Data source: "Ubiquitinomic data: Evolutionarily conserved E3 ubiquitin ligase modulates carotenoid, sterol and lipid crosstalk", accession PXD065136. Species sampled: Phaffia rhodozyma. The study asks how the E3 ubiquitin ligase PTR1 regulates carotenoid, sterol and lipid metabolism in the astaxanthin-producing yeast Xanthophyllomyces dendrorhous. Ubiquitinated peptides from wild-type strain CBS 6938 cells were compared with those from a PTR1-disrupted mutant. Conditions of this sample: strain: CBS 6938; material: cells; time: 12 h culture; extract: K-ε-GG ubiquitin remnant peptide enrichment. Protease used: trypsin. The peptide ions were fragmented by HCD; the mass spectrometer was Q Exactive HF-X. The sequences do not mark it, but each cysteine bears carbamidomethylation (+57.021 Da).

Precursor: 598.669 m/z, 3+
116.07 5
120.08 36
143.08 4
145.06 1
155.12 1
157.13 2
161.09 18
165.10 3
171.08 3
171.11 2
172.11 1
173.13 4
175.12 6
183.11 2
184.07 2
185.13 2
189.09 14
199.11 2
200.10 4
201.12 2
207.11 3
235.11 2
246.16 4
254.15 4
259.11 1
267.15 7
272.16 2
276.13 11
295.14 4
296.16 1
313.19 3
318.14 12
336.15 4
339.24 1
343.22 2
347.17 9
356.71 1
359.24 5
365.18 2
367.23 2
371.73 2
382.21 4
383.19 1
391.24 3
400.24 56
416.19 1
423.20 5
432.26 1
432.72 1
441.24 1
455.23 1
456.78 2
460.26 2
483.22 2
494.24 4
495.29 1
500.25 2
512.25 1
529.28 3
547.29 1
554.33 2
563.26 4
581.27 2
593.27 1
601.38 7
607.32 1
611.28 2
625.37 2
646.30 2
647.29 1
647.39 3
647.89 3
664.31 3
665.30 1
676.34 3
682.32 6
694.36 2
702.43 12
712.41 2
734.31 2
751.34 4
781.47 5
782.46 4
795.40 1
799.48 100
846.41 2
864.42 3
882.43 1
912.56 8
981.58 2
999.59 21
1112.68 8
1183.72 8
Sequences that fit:
1. TSFFQALSIPTK[GG]IAR: high, 99%
PTMs: a diglycine remnant of ubiquitin on K12 | Chemical formula: C82H132N22O23 | Neutral mass: 1792.985 Da | Order not shown by the fragments: T1-S2
Marked peaks:
  175.12 y1 +R
  246.16 y2 +A
  359.24 y3 +I
  601.38 y4 +K[GG]
  702.43 y5 +T
  799.48 y6 +P
  400.24 y6++
  912.56 y7 +I
  456.78 y7++
  999.59 y8 +S
  1112.68 y9 +L
  1183.72 y10 +A
  189.09 b2 +TS
  336.15 b3 +F
  483.22 b4 +F
  611.28 b5 +Q
  682.32 b6 +A
  795.40 b7 +L
  882.43 b8 +S
  781.47 y6-H2O
  782.46 y6-NH3
  391.24 y6-H2O++
  981.58 y8-H2O
  647.39 y11-H2O++
  171.08 b2-H2O
  318.14 b3-H2O
  593.27 b5-H2O
  664.31 b6-H2O
  665.30 b6-NH3
  864.42 b8-H2O
  161.09 a2
  455.23 a4
  157.13 int(AL-CO)
  171.11 int(PT-CO)
  172.11 int(QA-CO)
  173.13 int(LS-CO)
  183.11 int(LS-H2O)
  185.13 int(AL)
  199.11 int(PT)
  200.10 int(QA)
  201.12 int(LS)
  207.11 int(SF-CO)
  235.11 int(SF)
  254.15 int(ALS-H2O)
  267.15 int(FF-CO)
  272.16 int(ALS)
  276.13 int(FQ)
  295.14 int(FF)
  313.19 int(QAL)
  347.17 int(FQA)
  423.20 int(FFQ)
  441.24 int(PTK[GG])
  460.26 int(FQAL)
  494.24 int(FFQA)
  554.33 int(IPTK[GG])
  625.37 int(PTK[GG]IA)
  120.08 imm. F
  647.89 y11-H2O++ isotope